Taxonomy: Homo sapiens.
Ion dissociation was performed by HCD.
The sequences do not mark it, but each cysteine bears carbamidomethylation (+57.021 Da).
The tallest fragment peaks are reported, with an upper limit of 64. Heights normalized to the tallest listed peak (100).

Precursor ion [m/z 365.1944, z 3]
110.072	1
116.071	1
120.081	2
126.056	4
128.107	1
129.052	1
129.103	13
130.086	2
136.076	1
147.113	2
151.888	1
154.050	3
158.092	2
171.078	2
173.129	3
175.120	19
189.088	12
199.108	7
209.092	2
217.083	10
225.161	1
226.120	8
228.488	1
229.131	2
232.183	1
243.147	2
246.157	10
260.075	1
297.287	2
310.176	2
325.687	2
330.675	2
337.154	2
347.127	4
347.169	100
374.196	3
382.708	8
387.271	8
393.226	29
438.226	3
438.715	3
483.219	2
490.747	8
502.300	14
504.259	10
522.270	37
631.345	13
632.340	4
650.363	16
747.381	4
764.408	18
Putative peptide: LSENKEFAR
Estimated confidence: 99%
Modifications: none
Elemental formula: C47H76N14O16
Calculated mass: 1092.5564 Da
Bonds covered: 7 of 8
Taxon: Homo sapiens
Residues whose order the peaks leave open: S2-E3
Fragment ions:
  120.081 F immonium
  158.092 y1-NH3
  173.129 a2
  175.120 y1
  189.088 int. SE-CO
  217.083 int. SE
  229.131 y2-NH3
  243.147 int. NK
  246.157 y2
  325.687 y5^2
  374.196 y6-NH3^2
  382.708 y6^2
  393.226 y3
  438.226 y7-H2O^2
  438.715 y7-NH3^2
  490.747 y8^2
  504.259 y4-H2O
  522.270 y4
  650.363 y5
  747.381 y6-NH3
  764.408 y6